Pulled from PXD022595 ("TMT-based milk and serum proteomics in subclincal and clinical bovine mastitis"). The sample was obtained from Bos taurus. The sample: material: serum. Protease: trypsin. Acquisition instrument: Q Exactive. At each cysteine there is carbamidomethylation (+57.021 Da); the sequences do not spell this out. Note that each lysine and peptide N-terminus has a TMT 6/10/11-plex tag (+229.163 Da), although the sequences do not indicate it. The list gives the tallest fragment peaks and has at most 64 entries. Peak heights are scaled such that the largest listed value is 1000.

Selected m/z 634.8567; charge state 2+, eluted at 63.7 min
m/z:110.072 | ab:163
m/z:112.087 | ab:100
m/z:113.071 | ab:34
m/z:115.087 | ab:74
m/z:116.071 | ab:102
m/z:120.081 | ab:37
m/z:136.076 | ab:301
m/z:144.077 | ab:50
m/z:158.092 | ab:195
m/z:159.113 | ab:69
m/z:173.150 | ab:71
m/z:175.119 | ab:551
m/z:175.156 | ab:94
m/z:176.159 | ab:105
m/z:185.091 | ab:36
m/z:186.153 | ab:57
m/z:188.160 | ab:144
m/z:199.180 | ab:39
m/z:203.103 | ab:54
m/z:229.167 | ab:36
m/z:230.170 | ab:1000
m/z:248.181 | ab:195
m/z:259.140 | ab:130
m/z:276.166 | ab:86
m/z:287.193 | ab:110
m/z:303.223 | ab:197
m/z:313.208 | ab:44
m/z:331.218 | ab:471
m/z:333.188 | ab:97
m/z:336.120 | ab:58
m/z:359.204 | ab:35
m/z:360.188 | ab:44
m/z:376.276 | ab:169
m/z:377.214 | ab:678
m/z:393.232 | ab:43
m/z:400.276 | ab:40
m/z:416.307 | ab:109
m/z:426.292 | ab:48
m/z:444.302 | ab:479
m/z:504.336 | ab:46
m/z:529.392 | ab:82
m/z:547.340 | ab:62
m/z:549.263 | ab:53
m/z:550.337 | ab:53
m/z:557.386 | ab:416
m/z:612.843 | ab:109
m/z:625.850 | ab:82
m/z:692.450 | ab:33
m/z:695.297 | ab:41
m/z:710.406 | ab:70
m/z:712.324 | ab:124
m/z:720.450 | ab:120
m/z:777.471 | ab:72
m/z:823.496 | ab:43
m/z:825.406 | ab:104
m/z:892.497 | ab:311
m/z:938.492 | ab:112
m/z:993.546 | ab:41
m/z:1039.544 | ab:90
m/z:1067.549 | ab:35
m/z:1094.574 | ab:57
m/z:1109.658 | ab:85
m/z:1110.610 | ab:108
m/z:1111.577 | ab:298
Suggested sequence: TLIYGDTTR
How sure: 99%
Close rivals: none
Intensity explained: 69%
Bonds covered: 8 of 8
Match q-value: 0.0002
Residues the ladder does not order: none
Labelled peaks:
  175.12 y1
  276.17 y2
  377.21 y3
  549.26 y5
  712.32 y6
  825.41 y7
  938.49 y8
  331.22 b1
  444.30 b2
  557.39 b3
  720.45 b4
  777.47 b5
  892.50 b6
  993.55 b7
  158.09 y1-NH3
  259.14 y2-NH3
  359.20 y3-H2O
  360.19 y3-NH3
  695.30 y6-NH3
  426.29 b2-H2O
  303.22 a1
  416.31 a2
  529.39 a3
  692.45 a4
  625.85 precursor-H2O²⁺
  185.09 TT-H2O internal
  203.10 TT internal
  336.12 YGD internal
  112.09 immonium R-NH3
  136.08 immonium Y
  230.17 tag ion